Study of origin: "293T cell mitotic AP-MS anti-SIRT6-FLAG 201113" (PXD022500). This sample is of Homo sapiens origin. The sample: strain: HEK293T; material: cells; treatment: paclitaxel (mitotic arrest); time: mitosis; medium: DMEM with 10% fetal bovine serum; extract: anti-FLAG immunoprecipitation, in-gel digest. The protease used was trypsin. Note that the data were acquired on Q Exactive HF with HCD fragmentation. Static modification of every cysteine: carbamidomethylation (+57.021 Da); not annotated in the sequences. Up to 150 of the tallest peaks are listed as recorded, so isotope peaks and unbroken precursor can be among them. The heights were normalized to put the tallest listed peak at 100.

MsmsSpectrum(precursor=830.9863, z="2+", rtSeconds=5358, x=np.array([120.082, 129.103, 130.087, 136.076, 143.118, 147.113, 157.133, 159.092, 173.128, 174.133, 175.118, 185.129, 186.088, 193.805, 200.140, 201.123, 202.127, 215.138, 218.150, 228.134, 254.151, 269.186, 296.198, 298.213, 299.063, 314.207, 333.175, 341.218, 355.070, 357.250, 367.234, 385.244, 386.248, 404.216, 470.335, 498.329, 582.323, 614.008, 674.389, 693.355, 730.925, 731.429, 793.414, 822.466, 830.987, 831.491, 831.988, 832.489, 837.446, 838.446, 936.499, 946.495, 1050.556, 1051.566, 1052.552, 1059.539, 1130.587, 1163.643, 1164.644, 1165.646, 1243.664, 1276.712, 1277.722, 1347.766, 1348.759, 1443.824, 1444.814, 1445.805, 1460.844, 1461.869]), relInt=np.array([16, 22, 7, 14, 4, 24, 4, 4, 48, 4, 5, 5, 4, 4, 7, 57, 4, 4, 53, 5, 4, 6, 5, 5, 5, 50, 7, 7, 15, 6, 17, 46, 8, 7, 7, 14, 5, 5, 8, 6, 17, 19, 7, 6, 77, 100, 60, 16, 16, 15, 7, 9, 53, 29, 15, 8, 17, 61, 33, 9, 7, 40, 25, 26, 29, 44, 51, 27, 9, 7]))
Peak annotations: no ion series assigned
Possible peptides: no peptide assigned